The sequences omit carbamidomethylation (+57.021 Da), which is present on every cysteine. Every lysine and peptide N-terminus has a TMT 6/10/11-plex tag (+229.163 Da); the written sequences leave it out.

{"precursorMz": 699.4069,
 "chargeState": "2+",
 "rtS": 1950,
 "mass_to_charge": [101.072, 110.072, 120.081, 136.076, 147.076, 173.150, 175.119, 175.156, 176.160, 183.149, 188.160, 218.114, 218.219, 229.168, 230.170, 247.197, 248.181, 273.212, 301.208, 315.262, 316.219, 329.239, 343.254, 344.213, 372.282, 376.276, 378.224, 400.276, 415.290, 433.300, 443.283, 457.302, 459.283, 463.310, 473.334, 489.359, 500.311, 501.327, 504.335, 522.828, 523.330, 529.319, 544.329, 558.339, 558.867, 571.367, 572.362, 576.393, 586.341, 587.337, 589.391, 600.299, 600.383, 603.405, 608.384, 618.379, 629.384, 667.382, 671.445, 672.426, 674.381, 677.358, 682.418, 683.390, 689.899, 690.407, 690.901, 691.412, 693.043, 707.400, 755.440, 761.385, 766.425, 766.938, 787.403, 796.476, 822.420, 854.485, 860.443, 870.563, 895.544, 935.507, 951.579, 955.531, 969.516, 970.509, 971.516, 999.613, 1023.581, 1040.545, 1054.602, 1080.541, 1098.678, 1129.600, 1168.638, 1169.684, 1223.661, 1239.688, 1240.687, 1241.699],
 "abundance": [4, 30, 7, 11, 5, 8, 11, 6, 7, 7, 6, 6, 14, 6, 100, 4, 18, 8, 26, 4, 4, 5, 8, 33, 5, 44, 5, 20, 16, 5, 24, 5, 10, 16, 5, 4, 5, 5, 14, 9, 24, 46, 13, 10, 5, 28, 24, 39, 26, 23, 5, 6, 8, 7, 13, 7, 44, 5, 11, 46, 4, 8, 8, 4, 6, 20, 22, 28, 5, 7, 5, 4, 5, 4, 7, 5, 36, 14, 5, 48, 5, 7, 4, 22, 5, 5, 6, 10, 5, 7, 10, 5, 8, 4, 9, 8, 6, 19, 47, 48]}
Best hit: NVTYDLSK 0.99
Calculated monoisotopic mass: 1396.7968 Da | Precursor mass error: +1.8 ppm | Intensity explained: 31% | Backbone bonds with an ion: 7 of 7
What each peak is: 376.276 y1, 463.310 y2, 576.393 y3, 854.485 y5, 955.531 y6, 1054.602 y7, 344.213 b1, 443.283 b2, 544.329 b3, 707.400 b4, 822.420 b5, 935.507 b6, 316.219 a1, 415.290 a2, 690.407 precursor-H2O++, 690.901 precursor-NH3++, 136.076 immonium Y, 230.170 whole tag
Likely also present: AVEPGLVQK (2+), giving 400.276 b2, 504.335 y2, 529.319 b3, 603.405 y3, 683.390 b5, 796.476 b6, 870.563 y6, 895.544 b7, 1098.678 y8

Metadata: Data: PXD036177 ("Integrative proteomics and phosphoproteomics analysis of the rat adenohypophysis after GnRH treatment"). Species of origin: Rattus norvegicus. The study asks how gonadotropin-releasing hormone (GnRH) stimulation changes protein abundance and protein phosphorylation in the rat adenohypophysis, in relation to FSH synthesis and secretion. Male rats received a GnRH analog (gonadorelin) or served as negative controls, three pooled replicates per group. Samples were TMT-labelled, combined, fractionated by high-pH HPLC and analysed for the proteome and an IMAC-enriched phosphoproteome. Experimental condition: material: adenohypophysis; multiplexed conditions: negative control and GnRH (gonadorelin) treated. The protease here was trypsin. Run on Q Exactive HF, fragmented with HCD.